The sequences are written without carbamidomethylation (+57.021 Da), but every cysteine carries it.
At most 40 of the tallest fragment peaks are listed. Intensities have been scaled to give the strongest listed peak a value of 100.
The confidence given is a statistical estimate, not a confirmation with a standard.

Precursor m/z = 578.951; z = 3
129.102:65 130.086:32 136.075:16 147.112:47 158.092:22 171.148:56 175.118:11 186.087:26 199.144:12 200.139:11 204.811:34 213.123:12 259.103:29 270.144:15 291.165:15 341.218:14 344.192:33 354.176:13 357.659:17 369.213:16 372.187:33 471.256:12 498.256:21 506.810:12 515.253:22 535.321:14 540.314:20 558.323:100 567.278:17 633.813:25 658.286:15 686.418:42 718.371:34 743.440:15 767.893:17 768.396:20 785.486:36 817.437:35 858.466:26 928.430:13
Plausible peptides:
* [Delta:H(2)C(2)]-VSGVECM[Oxidation]IVANDATVK: 90%
Mods: an acetaldehyde adduct on the N-terminus and oxidation on M7; Theoretical neutral mass: 1733.8328 Da; Observed mass: 1733.831 Da; Residues the ladder does not order: V1-S2, M7-I8, A10-V15
Labelled peaks: 129.102: y1-18, 130.086: y1-17, 147.112: y1, 213.123: b2, 270.144: b3, 341.218: a4, 369.213: b4, 498.256: b5, 658.286: b6, 718.371: y7, 817.437: y8

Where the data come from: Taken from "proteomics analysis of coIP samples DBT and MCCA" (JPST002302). Origin (species): Mus musculus. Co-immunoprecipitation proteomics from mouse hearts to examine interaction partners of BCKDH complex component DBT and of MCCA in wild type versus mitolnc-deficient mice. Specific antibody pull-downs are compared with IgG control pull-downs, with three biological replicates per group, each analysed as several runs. Conditions of this sample: genotype: wild type; treatment: anti-MCCA antibody pull-down. Protein digestion was performed with trypsin. Fragment spectra were generated by HCD and measured on Q Exactive.